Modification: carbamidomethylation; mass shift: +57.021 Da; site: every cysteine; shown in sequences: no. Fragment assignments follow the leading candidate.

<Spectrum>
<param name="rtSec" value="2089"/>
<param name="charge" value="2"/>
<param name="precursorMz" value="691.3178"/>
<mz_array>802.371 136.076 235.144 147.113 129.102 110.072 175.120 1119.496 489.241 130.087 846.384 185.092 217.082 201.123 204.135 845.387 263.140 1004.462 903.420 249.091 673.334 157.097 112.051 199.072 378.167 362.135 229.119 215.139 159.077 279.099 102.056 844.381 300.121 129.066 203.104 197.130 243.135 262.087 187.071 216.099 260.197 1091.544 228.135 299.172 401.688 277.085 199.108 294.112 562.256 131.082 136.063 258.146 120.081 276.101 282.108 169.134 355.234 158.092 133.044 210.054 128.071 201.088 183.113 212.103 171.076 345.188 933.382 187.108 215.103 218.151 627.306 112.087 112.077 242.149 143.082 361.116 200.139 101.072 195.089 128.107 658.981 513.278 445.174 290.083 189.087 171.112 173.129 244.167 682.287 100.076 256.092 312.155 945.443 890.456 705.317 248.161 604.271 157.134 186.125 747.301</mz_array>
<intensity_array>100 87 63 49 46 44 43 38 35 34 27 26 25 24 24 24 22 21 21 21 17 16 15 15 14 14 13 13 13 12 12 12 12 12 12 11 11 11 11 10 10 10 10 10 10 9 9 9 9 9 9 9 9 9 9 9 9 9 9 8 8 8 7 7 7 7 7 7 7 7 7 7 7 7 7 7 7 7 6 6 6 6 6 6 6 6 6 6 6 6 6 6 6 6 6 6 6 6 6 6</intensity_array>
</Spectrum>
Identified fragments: 101.072 -> immonium Q; 112.087 -> immonium R-NH3; 136.076 -> immonium Y; 158.092 -> y1-NH3; 175.120 -> y1; 235.144 -> a2; 263.140 -> b2; 378.167 -> b3; 401.688 -> y7++; 489.241 -> y4; 562.256 -> b5-H2O; 604.271 -> y5; 705.317 -> y6; 802.371 -> y7; 903.420 -> y8; 1004.462 -> y9; 1119.496 -> y10
Peptide candidates:
1. VYDTTPTDAQDR: high
Modified residues: none
Error: +3.8 ppm
Share of listed intensity explained: 34%
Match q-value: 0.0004
Protein match: Mesocentin (dig-1, Q09165)
Order not shown by the fragments: V1-Y2, A9-D11

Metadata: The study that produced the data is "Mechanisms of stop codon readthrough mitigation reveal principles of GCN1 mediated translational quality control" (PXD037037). Species in the dataset: Caenorhabditis elegans and Homo sapiens. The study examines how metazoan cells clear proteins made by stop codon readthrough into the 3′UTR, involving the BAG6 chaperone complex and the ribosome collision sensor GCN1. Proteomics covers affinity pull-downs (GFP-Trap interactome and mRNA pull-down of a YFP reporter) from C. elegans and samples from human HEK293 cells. The peptides come from proteins digested with trypsin. Data were collected with HCD fragmentation on Q Exactive HF.